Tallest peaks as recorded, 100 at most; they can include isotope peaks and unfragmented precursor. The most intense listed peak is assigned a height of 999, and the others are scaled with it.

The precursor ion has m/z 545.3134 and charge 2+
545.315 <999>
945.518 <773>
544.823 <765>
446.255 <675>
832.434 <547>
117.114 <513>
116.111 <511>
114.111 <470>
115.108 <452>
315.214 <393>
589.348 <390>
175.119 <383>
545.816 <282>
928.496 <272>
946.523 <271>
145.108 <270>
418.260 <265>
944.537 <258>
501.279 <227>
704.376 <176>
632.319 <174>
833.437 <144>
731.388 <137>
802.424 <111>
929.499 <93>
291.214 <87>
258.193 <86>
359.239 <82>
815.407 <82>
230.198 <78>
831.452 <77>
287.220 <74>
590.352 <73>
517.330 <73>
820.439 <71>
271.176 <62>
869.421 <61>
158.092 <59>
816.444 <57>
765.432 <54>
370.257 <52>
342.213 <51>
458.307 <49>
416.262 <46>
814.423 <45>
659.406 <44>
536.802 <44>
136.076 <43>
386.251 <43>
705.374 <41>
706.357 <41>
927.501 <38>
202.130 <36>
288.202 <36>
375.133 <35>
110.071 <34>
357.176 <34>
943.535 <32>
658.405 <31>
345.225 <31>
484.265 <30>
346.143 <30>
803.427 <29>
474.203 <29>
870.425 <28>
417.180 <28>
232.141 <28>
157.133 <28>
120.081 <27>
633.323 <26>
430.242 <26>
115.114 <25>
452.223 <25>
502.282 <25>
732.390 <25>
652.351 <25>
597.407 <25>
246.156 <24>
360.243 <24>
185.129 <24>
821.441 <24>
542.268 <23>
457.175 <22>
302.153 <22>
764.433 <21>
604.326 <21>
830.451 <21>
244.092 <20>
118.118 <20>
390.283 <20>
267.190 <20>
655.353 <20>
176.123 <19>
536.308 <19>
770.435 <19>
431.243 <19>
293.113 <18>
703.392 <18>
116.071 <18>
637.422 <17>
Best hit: (itraq4)-IQDMVAIR
Est. probability: 99%
Error: -1.1 ppm | Bond coverage: 7 of 7 | Protein match: E3 ubiquitin-protein ligase UBR4 (Ubr4, A2AN08) | Position in protein: 2209-2216 | Species: Mus musculus | Stretches of unproven order: none
Peak labels: 175.119 [y1 +R], 288.202 [y2 +I], 359.239 [y3 +A], 458.307 [y4 +V], 589.348 [y5 +M], 704.376 [y6 +D], 832.434 [y7 +Q], 258.193 [b1 +(itraq4)-I], 386.251 [b2 +Q], 501.279 [b3 +D], 632.319 [b4 +M], 731.388 [b5 +V], 802.424 [b6 +A], 158.092 [y1-NH3], 271.176 [y2-NH3], 342.213 [y3-NH3], 814.423 [y7-H2O], 815.407 [y7-NH3], 230.198 [a1], 604.326 [a4], 703.392 [a5], 536.308 [precursor-H2O++], 536.802 [precursor-NH3++], 545.315 [precursor++], 302.153 [internal MVA], 346.143 [internal DMV], 375.133 [internal QDM], 417.180 [internal DMVA], 474.203 [internal QDMV], 145.108 [tag ion], 114.111 [reporter], 115.108 [reporter], 115.114 [reporter], 116.111 [reporter], 117.114 [reporter], 118.118 [reporter isotope], 176.123 [y1 isotope], 360.243 [y3 isotope], 502.282 [b3 isotope], 545.816 [precursor++ isotope], 590.352 [y5 isotope], 633.323 [b4 isotope], 705.374 [y6 isotope], 732.390 [b5 isotope], 803.427 [b6 isotope], 833.437 [y7 isotope]

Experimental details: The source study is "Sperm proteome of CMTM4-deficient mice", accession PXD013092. Sample origin: Mus musculus. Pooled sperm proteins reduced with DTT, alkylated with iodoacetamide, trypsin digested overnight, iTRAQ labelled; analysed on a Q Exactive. Conditions of this sample: material: sperm; itraq mix: Cmtm4 knockout and wild type. Digestion of the proteins employed trypsin. Instrument: Q Exactive.